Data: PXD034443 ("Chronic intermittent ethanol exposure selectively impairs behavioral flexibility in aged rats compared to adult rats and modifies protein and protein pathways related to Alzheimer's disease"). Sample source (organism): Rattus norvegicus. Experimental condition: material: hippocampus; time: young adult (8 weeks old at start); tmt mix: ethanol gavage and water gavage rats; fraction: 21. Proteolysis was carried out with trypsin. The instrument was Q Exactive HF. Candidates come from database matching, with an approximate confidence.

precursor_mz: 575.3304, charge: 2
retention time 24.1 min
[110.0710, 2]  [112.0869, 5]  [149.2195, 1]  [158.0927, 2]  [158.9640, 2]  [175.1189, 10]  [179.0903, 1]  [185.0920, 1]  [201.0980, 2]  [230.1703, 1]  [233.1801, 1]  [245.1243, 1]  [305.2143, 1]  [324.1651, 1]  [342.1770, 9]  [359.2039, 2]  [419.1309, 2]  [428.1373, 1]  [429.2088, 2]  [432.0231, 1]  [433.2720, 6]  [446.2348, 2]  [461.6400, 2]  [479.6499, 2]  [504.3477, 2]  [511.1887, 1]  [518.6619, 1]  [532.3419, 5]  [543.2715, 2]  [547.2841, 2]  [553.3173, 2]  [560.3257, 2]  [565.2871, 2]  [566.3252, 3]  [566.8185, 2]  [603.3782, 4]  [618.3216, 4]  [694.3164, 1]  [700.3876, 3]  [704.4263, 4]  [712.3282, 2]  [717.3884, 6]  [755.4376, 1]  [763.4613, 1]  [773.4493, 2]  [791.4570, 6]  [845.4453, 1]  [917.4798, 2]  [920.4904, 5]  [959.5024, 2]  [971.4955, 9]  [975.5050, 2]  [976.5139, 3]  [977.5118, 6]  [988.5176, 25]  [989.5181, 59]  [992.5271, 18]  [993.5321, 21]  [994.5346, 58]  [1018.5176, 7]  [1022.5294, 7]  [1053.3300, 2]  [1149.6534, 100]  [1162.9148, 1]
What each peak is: {"y1 +R": 175.1189, "y3 +PS": 359.2039, "y4 +S": 446.2348, "y5 +T": 547.2841, "y6 +A": 618.3216, "y7 +V": 717.3884, "b1 +(tmtpro)-Q": 433.2720, "b2 +V": 532.3419, "b3 +A": 603.3782, "b4 +T": 704.4263, "b5 +S": 791.4570, "y1-17": 158.0927, "y2-17": 245.1243, "y3-17": 342.1770, "y4-17": 429.2088, "b5-18": 773.4493, "a2": 504.3477, "a5": 763.4613, "parent-18^2": 566.3252, "parent-17^2": 566.8185, "parent": 1149.6534, "immonium R-17": 112.0869, "whole tag": 305.2143}
Peptide call: (tmtpro)-QVATSPSR - secure
Chemical formula: C42[13C]7H85N13[15N]2O16 | Calculated mass: 1148.6474 Da | Protein match: Immunoglobulin superfamily member 8 (Igsf8, A0A8I6ANQ3) | Protein's organism: Rattus norvegicus | Observed mass: 1148.646 Da | Order not fixed by the main ion series: P6-S7